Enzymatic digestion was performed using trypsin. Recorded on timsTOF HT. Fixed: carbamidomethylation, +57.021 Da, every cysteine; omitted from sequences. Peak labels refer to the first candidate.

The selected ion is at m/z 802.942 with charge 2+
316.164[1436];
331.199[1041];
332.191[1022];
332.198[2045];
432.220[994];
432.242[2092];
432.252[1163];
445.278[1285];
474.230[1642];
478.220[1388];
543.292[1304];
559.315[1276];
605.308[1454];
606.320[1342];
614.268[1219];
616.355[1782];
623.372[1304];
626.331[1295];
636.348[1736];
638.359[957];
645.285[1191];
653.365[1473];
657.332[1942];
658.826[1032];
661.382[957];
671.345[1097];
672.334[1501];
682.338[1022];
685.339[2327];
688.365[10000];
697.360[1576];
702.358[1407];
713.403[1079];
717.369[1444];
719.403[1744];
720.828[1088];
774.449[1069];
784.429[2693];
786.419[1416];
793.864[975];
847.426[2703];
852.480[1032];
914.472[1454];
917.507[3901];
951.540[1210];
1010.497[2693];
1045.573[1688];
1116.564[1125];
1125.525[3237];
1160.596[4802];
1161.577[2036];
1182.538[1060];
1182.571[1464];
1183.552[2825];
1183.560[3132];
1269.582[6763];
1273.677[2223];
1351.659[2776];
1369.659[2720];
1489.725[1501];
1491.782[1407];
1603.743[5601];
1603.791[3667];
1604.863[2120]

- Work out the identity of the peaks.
  331.199 (y3), 432.242 (y4), 917.507 (y8), 1045.573 (y9), 1160.596 (y10), 1273.677 (y11), 1491.782 (y13), 332.198 (b3), 445.278 (b4), 688.365 (b6), 786.419 (y7-H2O), 702.358 (y12-NH3 2+), 671.345 (b6-NH3), 784.429 (b7-NH3), 1604.863 (prec)

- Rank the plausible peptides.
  {"IAFIDQLPQFTPSK": 0.99}